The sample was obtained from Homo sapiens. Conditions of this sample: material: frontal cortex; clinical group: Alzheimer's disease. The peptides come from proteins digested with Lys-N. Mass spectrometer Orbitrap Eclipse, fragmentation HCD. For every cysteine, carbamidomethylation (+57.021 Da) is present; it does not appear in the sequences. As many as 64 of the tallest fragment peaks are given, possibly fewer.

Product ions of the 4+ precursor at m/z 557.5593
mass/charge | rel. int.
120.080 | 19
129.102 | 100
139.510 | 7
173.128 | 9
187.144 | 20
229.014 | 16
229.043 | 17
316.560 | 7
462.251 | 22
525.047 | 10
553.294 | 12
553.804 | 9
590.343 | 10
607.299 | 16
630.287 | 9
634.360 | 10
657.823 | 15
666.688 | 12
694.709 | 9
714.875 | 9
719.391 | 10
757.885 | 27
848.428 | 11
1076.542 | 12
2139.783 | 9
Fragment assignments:
757.89,y13²⁺
462.25,y4
607.30,y10²⁺
657.82,y11²⁺
666.69,y17³⁺
1076.54,y9
553.29,precursor-NH3⁴⁺
848.43,y7
719.39,y6
590.34,y5
Assignment: KTIEIKSITHDIEEKGVRM (confident)
Mods: none
Monoisotopic mass: 2226.2042 Da
Mass error: +1.7 ppm
Intensity explained: 36%
Cleavages seen: 9 of 18
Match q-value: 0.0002
Source protein: Septin-9 (SEPTIN9, Q9UHD8)